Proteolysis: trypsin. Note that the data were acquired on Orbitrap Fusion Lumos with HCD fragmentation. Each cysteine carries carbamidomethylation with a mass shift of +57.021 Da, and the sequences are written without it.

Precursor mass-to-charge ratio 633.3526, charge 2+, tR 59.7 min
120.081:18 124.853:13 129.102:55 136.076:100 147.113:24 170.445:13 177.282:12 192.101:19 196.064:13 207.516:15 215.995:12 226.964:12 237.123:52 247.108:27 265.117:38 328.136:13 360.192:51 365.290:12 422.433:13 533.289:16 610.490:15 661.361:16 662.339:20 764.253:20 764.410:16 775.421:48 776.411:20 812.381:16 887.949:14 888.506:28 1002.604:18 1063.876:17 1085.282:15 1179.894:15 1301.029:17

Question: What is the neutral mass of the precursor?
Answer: 1264.691 Da, from (m/z − 1.00728) × 2.

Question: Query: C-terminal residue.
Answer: Lysine [K].

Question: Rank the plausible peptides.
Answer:
  YTLLLEKEEK: 0.99

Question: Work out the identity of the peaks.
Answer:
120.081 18 ?
124.853 13 ?
129.102 55 y1-H2O
136.076 100 imm Y
147.113 24 y1
170.445 13 ?
177.282 12 ?
192.101 19 ?
196.064 13 ?
207.516 15 ?
215.995 12 ?
226.964 12 ?
237.123 52 a2
247.108 27 b2-H2O
265.117 38 b2
328.136 13 ?
360.192 51 b3-H2O
365.290 12 ?
422.433 13 ?
533.289 16 y4
610.490 15 ?
661.361 16 ?
662.339 20 y5
764.253 20 ?
764.410 16 ?
775.421 48 y6
776.411 20 ?
812.381 16 ?
887.949 14 ?
888.506 28 y7
1002.604 18 ?
1063.876 17 ?
1085.282 15 ?
1179.894 15 ?
1301.029 17 ?

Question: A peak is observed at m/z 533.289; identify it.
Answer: The peak at m/z 533.289 is the ion y4, which here means the last 4 residues (KEEK), charge 1+.

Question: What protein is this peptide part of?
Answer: Nucleolar protein 11 (Nol11, Q8BJW5), residues 192 to 201.

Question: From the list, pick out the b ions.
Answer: b2.